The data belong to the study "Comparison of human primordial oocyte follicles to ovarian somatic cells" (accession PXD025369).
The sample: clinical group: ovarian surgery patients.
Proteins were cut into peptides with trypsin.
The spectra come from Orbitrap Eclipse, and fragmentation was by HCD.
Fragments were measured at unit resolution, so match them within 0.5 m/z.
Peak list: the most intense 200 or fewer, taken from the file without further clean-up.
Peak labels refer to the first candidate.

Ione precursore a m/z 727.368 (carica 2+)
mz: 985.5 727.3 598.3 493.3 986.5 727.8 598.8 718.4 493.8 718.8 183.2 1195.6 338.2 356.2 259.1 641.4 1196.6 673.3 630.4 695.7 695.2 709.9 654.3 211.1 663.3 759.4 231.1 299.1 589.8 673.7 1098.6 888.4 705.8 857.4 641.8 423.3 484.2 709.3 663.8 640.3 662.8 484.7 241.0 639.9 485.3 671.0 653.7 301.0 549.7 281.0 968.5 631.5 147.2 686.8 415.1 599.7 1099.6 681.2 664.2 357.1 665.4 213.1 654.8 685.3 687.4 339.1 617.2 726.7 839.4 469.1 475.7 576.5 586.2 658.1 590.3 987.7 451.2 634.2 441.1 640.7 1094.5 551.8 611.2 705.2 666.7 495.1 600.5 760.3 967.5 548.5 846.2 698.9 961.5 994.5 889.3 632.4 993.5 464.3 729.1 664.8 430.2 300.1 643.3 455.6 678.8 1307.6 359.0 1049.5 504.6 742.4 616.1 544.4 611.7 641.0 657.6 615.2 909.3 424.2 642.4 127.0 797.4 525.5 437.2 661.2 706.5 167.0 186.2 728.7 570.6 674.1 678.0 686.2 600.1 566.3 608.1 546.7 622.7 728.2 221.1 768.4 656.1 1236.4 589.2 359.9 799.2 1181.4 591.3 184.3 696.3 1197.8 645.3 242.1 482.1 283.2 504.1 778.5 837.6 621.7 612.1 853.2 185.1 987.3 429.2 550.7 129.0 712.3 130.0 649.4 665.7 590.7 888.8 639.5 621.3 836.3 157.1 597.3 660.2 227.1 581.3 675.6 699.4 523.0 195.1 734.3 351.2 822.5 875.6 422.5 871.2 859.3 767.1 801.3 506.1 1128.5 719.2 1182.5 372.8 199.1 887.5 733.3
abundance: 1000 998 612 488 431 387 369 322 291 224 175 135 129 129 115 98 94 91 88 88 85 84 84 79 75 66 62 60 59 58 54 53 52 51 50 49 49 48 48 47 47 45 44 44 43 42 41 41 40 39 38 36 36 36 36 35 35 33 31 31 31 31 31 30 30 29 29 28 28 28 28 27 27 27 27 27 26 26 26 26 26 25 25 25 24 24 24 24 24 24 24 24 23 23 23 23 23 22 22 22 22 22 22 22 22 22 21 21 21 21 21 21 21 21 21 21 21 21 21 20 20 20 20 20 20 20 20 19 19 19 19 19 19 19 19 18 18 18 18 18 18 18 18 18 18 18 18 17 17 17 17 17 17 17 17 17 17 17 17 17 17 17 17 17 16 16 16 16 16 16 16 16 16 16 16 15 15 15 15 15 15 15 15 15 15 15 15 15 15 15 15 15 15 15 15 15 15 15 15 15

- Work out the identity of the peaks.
  y1 147.2 | y5 630.4 | y6 759.4 | y7 888.4 | y8 985.5 | y8²⁺ 493.3 | y9 1098.6 | y10 1195.6 | y10²⁺ 598.3 | b2 259.1 | b3 356.2 | b6 695.2 | y6-NH3 742.4 | y8-H2O 967.5 | y8-NH3 968.5 | b2-H2O 241.0 | b3-H2O 338.2 | b4-H2O 451.2 | a2 231.1 | precursor-H2O²⁺ 718.4 | b3 iso1 357.1 | y5 iso1 631.5 | y6 iso1 760.3 | y8 iso1 986.5 | y9 iso1 1099.6 | y10 iso1 1196.6

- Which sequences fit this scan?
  {"EEPLPEEQRQAK": "near certain"}

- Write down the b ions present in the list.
  b2, b3 and b6.

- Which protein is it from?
  Band 4.1-like protein 2 (EPB41L2, O43491), residues 115 to 126.